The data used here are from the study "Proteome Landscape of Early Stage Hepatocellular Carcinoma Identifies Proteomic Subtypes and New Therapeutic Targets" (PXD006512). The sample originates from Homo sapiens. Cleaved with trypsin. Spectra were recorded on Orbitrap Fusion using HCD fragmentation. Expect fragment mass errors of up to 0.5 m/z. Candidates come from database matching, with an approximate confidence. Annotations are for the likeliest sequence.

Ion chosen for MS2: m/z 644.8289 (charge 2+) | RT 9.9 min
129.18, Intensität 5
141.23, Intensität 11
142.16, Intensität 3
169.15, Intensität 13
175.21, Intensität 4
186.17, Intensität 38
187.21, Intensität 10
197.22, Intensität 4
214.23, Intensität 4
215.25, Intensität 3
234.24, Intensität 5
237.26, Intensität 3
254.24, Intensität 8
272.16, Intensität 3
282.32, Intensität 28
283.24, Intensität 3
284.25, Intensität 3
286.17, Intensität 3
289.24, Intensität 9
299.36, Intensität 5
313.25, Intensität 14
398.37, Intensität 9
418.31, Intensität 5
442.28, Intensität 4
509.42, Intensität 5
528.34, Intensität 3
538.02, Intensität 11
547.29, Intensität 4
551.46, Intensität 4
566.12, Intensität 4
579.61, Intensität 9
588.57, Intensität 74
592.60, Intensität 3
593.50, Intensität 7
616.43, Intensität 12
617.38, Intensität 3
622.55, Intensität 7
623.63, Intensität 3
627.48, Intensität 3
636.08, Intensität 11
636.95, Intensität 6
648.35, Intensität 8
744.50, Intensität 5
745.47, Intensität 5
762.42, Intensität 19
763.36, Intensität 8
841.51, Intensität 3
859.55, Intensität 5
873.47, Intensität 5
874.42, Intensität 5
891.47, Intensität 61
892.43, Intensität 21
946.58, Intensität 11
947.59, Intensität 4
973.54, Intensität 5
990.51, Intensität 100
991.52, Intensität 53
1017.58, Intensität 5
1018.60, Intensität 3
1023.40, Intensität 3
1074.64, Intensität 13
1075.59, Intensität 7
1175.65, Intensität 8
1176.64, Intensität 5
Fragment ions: 990.51 y8, 588.57 y9 2+, 891.47 y7, 991.52 y8 isotope, 282.32 b2-NH3, 892.43 y7 isotope, 762.42 y6, 636.08 precursor-H2O 2+, 289.24 y2, 579.61 y9-H2O 2+, 398.37 b3, 1175.65 y9, 648.35 y5, 763.36 y6 isotope, 299.36 b2, 1176.64 y9 isotope, 873.47 y7-H2O, 973.54 y8-NH3, 509.42 b4-H2O, 744.50 y6-H2O, 418.31 y3, 547.29 y4, 175.21 y1, 272.16 y2-NH3
Sequence: IK[+57.0215]VENTEENR - fairly confident, 90%
Formula: C52H89N17O21
Calculated monoisotopic mass: 1287.6419 Da
Share of listed intensity explained: 64%
Bond coverage: 9 of 9
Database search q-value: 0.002
From protein: Fructose-bisphosphate aldolase B (ALDOB, P05062)
Taxon: Homo sapiens
Measured neutral mass: 1287.643 Da
Order taken from the database: none